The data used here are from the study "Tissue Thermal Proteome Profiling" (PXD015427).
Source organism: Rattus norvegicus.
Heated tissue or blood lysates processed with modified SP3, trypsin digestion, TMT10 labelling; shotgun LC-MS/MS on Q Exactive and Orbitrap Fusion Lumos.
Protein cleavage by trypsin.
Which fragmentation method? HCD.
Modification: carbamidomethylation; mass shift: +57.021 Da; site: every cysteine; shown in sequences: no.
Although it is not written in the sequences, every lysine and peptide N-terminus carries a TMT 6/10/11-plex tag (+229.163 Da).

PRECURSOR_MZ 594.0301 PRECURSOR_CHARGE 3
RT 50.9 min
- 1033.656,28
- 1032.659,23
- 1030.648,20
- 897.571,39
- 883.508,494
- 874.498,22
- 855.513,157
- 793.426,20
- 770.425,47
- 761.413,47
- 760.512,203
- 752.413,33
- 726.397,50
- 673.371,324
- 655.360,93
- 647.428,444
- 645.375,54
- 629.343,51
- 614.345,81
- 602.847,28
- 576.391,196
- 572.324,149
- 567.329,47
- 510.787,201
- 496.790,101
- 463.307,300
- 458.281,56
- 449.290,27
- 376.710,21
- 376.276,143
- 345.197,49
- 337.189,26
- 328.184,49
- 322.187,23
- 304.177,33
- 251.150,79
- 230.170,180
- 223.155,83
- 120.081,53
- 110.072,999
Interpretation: DLNTPLHLAISK, probability 99%
Chemical formula: C75[13C]8H140N18[15N]2O22 | Calculated mass: 1779.0660 Da | Error: +1.4 ppm | Share of listed intensity explained: 88% | Bond coverage: 11 of 11 | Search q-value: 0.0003 | Neutral mass: 1779.068 Da
Assignments: imm H = 110.072 | y2-H2O²⁺ = 223.155 | whole tag = 230.170 | LH internal = 251.150 | HLA internal = 322.187 | b1 = 345.197 | y1 = 376.276 | y6²⁺ = 449.290 | b2 = 458.281 | y2 = 463.307 | b7²⁺ = 510.787 | b8²⁺ = 567.329 | b3 = 572.324 | y3 = 576.391 | b9²⁺ = 602.847 | a4 = 645.375 | y4 = 647.428 | b4-H2O = 655.360 | b4 = 673.371 | b5-H2O = 752.413 | y5 = 760.512 | b5 = 770.425 | a6 = 855.513 | b6 = 883.508 | y6 = 897.571